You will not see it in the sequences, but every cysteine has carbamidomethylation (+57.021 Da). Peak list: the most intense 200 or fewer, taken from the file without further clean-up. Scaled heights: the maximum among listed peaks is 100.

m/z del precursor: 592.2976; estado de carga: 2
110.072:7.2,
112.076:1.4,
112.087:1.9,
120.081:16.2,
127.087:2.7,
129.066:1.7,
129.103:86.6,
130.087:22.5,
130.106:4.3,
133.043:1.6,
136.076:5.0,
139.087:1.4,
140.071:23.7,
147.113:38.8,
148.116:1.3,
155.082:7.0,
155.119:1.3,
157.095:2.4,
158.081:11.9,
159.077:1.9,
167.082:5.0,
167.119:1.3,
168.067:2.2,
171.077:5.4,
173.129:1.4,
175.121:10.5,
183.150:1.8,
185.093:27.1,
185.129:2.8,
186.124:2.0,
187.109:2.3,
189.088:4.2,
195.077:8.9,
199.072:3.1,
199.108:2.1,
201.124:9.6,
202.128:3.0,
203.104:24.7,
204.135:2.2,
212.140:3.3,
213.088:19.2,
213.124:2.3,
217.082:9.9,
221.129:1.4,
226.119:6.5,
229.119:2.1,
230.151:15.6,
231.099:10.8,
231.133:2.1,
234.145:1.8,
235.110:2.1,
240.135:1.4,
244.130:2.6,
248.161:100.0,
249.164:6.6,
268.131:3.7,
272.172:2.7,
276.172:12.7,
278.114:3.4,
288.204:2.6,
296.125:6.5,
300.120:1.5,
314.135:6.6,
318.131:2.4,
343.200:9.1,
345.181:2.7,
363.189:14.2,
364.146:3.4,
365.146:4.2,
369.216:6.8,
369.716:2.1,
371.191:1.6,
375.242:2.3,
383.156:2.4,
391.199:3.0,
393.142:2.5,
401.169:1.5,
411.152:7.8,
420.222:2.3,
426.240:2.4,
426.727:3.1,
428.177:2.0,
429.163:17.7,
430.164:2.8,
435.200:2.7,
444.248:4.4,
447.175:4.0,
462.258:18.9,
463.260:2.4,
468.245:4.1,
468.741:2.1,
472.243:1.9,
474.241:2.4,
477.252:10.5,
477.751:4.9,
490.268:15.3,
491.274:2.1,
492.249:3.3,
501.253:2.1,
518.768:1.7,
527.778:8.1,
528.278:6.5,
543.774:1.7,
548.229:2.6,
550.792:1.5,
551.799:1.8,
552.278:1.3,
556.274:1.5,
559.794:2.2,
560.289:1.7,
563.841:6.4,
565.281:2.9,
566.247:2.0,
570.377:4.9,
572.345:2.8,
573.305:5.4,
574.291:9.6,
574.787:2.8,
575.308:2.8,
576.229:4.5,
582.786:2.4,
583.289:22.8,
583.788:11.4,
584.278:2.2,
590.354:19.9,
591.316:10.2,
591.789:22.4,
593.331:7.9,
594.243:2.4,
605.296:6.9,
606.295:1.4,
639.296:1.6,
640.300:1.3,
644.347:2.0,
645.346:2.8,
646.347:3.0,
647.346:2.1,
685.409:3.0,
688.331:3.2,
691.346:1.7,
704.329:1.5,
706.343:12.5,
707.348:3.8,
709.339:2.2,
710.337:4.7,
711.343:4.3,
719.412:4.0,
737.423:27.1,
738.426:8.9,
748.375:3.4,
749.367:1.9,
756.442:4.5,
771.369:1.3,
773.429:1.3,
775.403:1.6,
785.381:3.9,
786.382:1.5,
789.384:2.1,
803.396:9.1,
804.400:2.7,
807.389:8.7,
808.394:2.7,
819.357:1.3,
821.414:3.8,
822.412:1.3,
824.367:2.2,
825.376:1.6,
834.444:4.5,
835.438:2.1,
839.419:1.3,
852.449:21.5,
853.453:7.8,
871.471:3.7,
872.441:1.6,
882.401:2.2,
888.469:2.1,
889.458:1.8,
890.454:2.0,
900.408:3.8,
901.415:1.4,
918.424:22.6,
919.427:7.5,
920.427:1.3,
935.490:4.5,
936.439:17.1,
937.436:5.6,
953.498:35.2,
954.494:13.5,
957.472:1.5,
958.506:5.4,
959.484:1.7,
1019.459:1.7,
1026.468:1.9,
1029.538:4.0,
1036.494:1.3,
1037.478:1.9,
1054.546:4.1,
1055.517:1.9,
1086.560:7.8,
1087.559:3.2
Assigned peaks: [(147.113, "y(1)+"), (248.161, "y(2)+"), (363.189, "y(3)+"), (462.258, "y(4)+"), (590.354, "y(5)+"), (737.423, "y(6)+"), (369.216, "y(6)++"), (852.449, "y(7)+"), (426.727, "y(7)++"), (953.498, "y(8)+"), (477.252, "y(8)++"), (1054.546, "y(9)+"), (527.778, "y(9)++"), (231.099, "b(2)+"), (447.175, "b(4)+"), (594.243, "b(5)+"), (821.414, "b(7)+"), (936.439, "b(8)+"), (1037.478, "b(9)+"), (129.103, "y(1)-H2O+"), (130.087, "y(1)-NH3+"), (230.151, "y(2)-H2O+"), (231.133, "y(2)-NH3+"), (345.181, "y(3)-H2O+"), (444.248, "y(4)-H2O+"), (572.345, "y(5)-H2O+"), (719.412, "y(6)-H2O+"), (834.444, "y(7)-H2O+"), (935.490, "y(8)-H2O+"), (468.245, "y(8)-H2O++"), (468.741, "y(8)-NH3++"), (518.768, "y(9)-H2O++"), (213.088, "b(2)-H2O+"), (314.135, "b(3)-H2O+"), (429.163, "b(4)-H2O+"), (576.229, "b(5)-H2O+"), (704.329, "b(6)-H2O+"), (803.396, "b(7)-H2O+"), (918.424, "b(8)-H2O+"), (203.104, "a(2)+"), (566.247, "a(5)+"), (583.289, "precursor-H2O++"), (189.088, "internal-TD-CO"), (199.072, "internal-TD-H2O"), (217.082, "internal-TD"), (276.172, "internal-FK"), (300.120, "internal-TTD-H2O"), (318.131, "internal-TTD"), (343.200, "internal-KVD"), (375.242, "internal-FKV"), (391.199, "internal-DFK"), (490.268, "internal-DFKV"), (492.249, "internal-TDFK"), (120.081, "immonium F"), (130.106, "y(1)-H2O+ isotope"), (148.116, "y(1)+ isotope"), (249.164, "y(2)+ isotope"), (369.716, "y(6)++ isotope"), (430.164, "b(4)-H2O+ isotope"), (463.260, "y(4)+ isotope"), (477.751, "y(8)++ isotope"), (491.274, "internal-DFKV isotope"), (528.278, "y(9)++ isotope"), (583.788, "precursor-H2O++ isotope"), (738.426, "y(6)+ isotope"), (804.400, "b(7)-H2O+ isotope"), (822.412, "b(7)+ isotope"), (853.453, "y(7)+ isotope"), (919.427, "b(8)-H2O+ isotope"), (920.427, "b(8)-H2O+ 2nd isotope"), (937.436, "b(8)+ isotope"), (954.494, "y(8)+ isotope")]
Proposed peptide: ETTDFKVDTK
Match probability: 99%
Runners-up: -
Elemental formula: C51H82N12O20; Calculated monoisotopic mass: 1182.5768 Da; Explained intensity: 63%; Backbone bonds with an ion: 9 of 9; Taxon: Homo sapiens; Precursor neutral mass: 1182.581 Da

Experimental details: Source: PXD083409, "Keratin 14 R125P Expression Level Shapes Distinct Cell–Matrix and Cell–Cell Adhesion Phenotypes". Sample: Homo sapiens. The sample: material: integrin adhesion complexes from keratinocytes; time: 72 h culture; extract: DTBP-crosslinked integrin adhesion complex isolation, in-gel trypsin digestion. The protease used was trypsin. Acquisition instrument: Q Exactive HF.